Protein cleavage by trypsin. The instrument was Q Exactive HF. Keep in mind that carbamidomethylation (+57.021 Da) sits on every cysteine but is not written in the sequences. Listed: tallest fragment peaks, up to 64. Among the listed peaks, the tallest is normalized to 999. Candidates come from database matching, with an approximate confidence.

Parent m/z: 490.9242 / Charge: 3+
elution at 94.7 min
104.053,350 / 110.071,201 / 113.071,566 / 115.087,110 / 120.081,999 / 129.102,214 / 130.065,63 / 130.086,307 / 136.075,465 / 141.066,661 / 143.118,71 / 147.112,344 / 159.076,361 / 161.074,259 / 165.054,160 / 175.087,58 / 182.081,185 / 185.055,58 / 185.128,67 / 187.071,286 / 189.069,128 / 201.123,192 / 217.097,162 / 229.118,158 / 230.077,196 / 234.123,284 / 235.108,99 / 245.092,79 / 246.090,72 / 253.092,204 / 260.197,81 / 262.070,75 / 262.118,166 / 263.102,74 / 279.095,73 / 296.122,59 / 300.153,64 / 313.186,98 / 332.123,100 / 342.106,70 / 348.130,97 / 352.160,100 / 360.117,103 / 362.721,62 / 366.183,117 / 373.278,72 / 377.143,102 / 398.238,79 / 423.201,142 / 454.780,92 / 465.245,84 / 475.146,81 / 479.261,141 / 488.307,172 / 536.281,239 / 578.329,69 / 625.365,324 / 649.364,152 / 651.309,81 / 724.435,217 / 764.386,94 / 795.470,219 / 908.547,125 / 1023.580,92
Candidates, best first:
1) ADNFDLAVHDLIK, 99%
PTMs: none
Formula: C66H103N17O21
Bond coverage: 10 of 12
Residues whose order the peaks leave open: A1-D2, N3-F4
Peak annotations: 110.071 -> immonium H | 120.081 -> immonium F | 129.102 -> y1-18 | 130.086 -> y1-17 | 147.112 -> y1 | 159.076 -> a2 | 187.071 -> b2 | 260.197 -> y2 | 300.153 -> internal DLA | 313.186 -> y5^2+ | 352.160 -> internal VHD | 362.721 -> y6^2+ | 373.278 -> y3 | 377.143 -> internal DNF | 398.238 -> y7^2+ | 423.201 -> internal AVHD | 454.780 -> y8^2+ | 465.245 -> internal VHDL | 479.261 -> internal HDLI | 488.307 -> y4 | 625.365 -> y5 | 724.435 -> y6 | 795.470 -> y7 | 908.547 -> y8 | 1023.580 -> y9